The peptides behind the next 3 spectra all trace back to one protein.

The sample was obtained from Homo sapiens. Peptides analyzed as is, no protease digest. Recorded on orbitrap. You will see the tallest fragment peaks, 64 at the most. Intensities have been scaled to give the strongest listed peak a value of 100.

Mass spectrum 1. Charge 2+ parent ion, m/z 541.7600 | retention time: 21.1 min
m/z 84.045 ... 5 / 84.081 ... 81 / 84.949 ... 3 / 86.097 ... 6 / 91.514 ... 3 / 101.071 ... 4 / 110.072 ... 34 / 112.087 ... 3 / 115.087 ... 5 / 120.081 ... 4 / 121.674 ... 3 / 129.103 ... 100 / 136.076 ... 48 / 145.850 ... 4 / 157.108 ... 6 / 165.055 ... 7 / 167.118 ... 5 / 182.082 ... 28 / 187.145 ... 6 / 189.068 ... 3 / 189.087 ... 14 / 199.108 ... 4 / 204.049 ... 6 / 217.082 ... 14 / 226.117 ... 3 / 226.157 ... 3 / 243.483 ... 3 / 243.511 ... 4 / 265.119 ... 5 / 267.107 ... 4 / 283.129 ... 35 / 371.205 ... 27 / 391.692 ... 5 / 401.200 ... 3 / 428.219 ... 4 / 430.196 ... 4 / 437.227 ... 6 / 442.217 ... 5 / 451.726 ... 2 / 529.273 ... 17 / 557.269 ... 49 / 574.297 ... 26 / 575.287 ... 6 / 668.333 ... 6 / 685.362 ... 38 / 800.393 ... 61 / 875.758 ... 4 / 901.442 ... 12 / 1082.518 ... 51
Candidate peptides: {"RVDGEKDTY": "confident"}
Ion assignments: 84.045 E-H2O immonium, 84.081 K-NH3 immonium, 112.087 R-NH3 immonium, 136.076 Y immonium, 182.082 y1, 189.087 internal DT-CO, 217.082 internal DT, 265.119 y2-H2O, 283.129 y2, 371.205 b3, 391.692 b7-H2O^2, 430.196 internal DGEK, 442.217 b8-H2O^2, 529.273 a5, 557.269 b5, 668.333 b6-NH3, 685.362 b6, 800.393 b7, 901.442 b8, 1082.518 prec

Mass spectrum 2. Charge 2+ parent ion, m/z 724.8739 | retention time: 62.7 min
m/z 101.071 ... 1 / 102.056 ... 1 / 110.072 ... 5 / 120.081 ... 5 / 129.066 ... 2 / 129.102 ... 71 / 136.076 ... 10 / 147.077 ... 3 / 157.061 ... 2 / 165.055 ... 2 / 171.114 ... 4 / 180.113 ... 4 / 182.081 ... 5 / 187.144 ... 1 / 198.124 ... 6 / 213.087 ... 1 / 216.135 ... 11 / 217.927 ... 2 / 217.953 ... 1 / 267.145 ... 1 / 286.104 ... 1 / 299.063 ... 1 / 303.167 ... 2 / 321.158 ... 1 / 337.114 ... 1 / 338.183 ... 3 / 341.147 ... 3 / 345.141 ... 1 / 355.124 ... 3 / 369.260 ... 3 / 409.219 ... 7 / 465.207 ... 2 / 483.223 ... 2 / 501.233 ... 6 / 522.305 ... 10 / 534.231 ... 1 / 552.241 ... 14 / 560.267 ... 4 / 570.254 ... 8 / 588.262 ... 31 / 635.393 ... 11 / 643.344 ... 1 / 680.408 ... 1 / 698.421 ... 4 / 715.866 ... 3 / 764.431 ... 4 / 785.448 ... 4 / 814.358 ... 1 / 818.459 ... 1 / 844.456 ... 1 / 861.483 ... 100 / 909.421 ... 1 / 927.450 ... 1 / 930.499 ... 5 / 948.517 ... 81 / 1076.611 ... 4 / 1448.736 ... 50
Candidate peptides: {"[Gln->pyro-Glu]-QSSSKSPELLARY": "confident"}
Ion assignments: 101.071 Q immonium, 102.056 E immonium, 136.076 Y immonium, 182.081 y1, 198.124 internal SK-H2O, 216.135 internal SK, 286.104 b3, 303.167 internal SSK, 321.158 y2-NH3, 338.183 y2, 355.124 b4-H2O, 409.219 y3, 483.223 b5-H2O, 501.233 b5, 522.305 y4, 560.267 a6, 570.254 b6-H2O, 588.262 b6, 635.393 y5, 680.408 internal PELLAR, 715.866 prec-H2O^2, 764.431 y6, 814.358 b8, 844.456 y7-NH3, 861.483 y7, 927.450 b9, 930.499 y8-H2O, 948.517 y8, 1076.611 y9, 1448.736 prec

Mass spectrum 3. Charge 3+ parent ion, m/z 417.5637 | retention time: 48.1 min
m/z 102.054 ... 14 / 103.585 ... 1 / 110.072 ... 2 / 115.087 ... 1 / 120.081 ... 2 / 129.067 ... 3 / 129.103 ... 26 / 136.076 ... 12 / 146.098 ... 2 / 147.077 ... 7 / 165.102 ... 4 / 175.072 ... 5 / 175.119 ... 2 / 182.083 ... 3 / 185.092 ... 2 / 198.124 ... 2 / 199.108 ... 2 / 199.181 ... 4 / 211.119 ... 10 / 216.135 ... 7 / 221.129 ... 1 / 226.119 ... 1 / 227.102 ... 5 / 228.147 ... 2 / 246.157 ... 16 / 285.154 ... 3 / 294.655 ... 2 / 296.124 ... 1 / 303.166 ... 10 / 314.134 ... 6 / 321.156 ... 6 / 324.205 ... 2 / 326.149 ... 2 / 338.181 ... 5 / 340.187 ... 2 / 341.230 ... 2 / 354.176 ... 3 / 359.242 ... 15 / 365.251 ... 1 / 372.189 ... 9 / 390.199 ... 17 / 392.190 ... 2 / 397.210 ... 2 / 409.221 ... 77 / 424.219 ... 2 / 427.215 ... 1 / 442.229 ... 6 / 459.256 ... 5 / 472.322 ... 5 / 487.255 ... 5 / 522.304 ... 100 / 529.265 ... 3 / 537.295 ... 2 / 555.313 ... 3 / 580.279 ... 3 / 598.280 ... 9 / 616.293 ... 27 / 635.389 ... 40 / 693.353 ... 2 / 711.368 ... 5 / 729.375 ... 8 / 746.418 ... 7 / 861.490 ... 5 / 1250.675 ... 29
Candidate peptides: {"SSKSPELLARY": "confident"}
Ion assignments: 102.054 E immonium, 136.076 Y immonium, 147.077 a2, 175.072 b2, 182.083 y1, 185.092 internal SP, 198.124 internal SK-H2O, 199.108 internal PE-CO, 216.135 internal SK, 227.102 internal PE, 228.147 internal AR, 285.154 b3-H2O, 296.124 internal SPE-H2O, 303.166 b3, 314.134 internal SPE, 321.156 y2-NH3, 338.181 y2, 340.187 internal PEL, 341.230 internal LAR, 372.189 b4-H2O, 390.199 b4, 392.190 y3-NH3, 409.221 y3, 442.229 internal KSPE, 459.256 a5, 487.255 b5, 522.304 y4, 598.280 b6-H2O, 616.293 b6, 635.389 y5, 711.368 b7-H2O, 729.375 b7, 746.418 y6-H2O, 861.490 y7, 1250.675 prec

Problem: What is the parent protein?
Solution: Cullin-1 (CUL1, Q13616).

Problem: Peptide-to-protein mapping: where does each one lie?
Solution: QSSSKSPELLARY (413-425), SSKSPELLARY (415-425), RVDGEKDTY (764-772).

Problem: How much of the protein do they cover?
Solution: The peptides include 22 of the 776 residues of the protein (3%).